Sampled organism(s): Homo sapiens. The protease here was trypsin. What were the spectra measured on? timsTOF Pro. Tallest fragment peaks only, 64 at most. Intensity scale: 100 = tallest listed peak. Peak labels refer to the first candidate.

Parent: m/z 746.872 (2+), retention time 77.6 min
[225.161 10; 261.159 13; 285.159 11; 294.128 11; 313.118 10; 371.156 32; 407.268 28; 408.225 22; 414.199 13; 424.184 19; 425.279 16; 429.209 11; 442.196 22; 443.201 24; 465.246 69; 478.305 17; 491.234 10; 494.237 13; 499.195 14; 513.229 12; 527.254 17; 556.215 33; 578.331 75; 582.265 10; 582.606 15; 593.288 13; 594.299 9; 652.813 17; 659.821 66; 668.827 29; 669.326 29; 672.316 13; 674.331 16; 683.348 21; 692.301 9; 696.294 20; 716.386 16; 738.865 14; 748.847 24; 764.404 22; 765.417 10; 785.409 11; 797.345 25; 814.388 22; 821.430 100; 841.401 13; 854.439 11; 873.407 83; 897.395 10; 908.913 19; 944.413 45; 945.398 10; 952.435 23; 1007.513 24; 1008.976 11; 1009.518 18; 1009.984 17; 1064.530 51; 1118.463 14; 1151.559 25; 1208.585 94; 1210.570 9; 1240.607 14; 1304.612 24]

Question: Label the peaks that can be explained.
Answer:
y(2) +NK: 261.16
y(3) +F: 408.23
y(4) +G: 465.25
y(5) +L: 578.33
y(6) +W: 764.40
y(7) +G: 821.43
y(8) +W: 1007.51
y(9) +G: 1064.53
y(10) +S: 1151.56
y(11) +G: 1208.59
y(12)^2 +Q: 668.83
b(3) +GVQ: 285.16
b(5) +GS: 429.21
b(7) +GW: 672.32
y(12)-H2O^2: 659.82
b(9)-H2O: 897.40
y(12)^2 iso1: 669.33

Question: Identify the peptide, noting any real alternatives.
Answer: GVQGSGWGWLGFNK
ID confidence: 99%